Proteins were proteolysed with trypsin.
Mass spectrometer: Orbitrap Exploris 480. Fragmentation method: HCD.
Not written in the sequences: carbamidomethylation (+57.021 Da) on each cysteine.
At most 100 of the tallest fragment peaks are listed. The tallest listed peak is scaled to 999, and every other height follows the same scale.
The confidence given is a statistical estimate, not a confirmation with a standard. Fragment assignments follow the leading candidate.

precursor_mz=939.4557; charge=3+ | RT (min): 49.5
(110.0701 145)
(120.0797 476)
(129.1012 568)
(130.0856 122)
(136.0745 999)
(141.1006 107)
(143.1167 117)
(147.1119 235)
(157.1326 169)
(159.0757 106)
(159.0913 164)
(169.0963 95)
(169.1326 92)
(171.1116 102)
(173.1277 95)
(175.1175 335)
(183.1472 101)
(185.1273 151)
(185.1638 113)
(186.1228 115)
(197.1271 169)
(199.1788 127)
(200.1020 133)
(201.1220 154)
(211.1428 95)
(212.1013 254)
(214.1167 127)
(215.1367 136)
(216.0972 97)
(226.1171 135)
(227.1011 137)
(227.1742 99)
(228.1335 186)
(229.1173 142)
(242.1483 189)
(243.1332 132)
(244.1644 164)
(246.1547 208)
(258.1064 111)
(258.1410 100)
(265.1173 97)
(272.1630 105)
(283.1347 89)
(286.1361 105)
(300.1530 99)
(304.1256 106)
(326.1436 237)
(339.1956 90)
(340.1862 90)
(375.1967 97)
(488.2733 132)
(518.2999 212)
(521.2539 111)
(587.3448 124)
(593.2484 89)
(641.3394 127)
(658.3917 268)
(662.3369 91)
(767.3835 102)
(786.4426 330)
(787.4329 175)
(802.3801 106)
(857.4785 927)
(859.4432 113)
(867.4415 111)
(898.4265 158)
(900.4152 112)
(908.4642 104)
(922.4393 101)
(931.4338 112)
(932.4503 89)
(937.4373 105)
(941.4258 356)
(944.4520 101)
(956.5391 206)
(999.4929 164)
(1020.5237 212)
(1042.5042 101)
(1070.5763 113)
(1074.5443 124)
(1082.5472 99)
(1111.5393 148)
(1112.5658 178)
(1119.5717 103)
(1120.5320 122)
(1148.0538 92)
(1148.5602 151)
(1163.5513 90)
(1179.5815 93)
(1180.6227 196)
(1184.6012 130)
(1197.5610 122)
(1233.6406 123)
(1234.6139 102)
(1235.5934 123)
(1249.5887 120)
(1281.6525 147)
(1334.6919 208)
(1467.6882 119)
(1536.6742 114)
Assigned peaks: 175.1175 y1; 246.1547 y2; 375.1967 y3; 488.2733 y4; 587.3448 y5; 658.3917 y6; 786.4426 y7; 857.4785 y8; 956.5391 y9; 1070.5763 y10; 641.3394 y12++; 1197.5610 y21++; 159.0757 b2; 1334.6919 y13-H2O; 304.1256 b3-H2O; 326.1436 int. PNN; 120.0797 Imm-F; 136.0745 Imm-Y
Candidate peptides:
#1 ASYTMEFLKYDDAPNNVAQAVIEAR (99%)
Calculated monoisotopic mass: 2815.3487 Da; Explained intensity: 32%; Bond coverage: 13 of 24; Stretches of unproven order: A1-S2, Y3-T4, M5-A13, P14-N15